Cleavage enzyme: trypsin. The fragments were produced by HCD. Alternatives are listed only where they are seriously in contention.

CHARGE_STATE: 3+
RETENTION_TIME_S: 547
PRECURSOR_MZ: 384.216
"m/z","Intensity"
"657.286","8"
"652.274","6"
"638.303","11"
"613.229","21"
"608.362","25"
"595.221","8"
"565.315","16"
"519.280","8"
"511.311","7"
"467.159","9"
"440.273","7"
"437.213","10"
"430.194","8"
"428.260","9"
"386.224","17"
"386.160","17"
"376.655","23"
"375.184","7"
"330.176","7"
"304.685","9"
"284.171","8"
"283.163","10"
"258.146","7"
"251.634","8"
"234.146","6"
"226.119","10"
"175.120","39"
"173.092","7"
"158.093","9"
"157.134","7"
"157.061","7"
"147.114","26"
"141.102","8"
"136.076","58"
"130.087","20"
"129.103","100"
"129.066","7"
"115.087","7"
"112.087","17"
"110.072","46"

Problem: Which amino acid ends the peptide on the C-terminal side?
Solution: K, lysine.

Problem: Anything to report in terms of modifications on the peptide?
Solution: No modification to report.

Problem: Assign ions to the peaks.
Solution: 147.114 (y1 +K); 440.273 (y3 +HR); 511.311 (y4 +A); 608.362 (y5 +P); 304.685 (y5²⁺); 519.280 (y9²⁺); 129.103 (y1-H2O); 130.087 (y1-NH3); 157.134 (a2); 430.194 (internal ADKD); 110.072 (Imm-H); 112.087 (Imm-R-NH3)

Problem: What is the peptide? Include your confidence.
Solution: LADKDPAHRK
Conf.: very strong

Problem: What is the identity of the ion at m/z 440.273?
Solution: The peak at m/z 440.273 is assigned to y3, which represents the last 3 residues (HRK), charge 1+.

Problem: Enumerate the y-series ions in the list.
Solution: y1, y3, y4, y5 and y9.

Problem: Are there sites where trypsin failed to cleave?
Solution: 2 skipped, after K4 and R9.